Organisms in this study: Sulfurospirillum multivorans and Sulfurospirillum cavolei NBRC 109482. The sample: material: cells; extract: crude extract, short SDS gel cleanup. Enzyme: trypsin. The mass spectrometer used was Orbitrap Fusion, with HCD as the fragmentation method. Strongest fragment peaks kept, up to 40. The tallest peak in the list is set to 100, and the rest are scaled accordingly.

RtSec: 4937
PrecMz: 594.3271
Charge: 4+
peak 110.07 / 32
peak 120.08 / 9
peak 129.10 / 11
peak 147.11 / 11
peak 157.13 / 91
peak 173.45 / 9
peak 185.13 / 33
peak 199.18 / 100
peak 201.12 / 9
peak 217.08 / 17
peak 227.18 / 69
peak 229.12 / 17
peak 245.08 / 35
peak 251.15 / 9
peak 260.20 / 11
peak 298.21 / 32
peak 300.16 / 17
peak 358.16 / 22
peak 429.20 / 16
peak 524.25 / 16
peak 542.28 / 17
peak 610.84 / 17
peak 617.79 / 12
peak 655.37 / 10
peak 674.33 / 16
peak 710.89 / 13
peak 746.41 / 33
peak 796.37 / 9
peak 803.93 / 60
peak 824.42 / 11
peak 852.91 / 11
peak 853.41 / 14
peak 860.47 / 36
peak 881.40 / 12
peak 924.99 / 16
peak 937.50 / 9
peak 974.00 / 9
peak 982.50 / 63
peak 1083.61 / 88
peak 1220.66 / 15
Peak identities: 199.18 = a2; 157.13 = int. LA-CO; 1083.61 = y9; 227.18 = b2; 982.50 = y17 2+; 803.93 = y14 2+; 860.47 = y15 2+; 245.08 = int. DE; 746.41 = y13 2+; 185.13 = int. LA; 110.07 = Imm-H; 298.21 = b3; 358.16 = int. IDE; 217.08 = int. DE-CO; 610.84 = y10 2+; 229.12 = int. ID; 300.16 = int. AID; 429.20 = int. AIDE; 924.99 = y16 2+; 1220.66 = y10; 710.89 = y12 2+; 260.20 = y2; 147.11 = y1; 129.10 = y1-H2O; 655.37 = b6; 201.12 = int. SL; 251.15 = int. LH; 974.00 = y17-NH3 2+
Best hit: ILAIDELDASLHPMLTMHLIK [99%]
Error: -0.3 ppm
Explained intensity: 86%
Organism: Sulfurospirillum multivorans
Neutral mass: 2373.279 Da
Order not fixed by the main ion series: S10-L11, P13-L19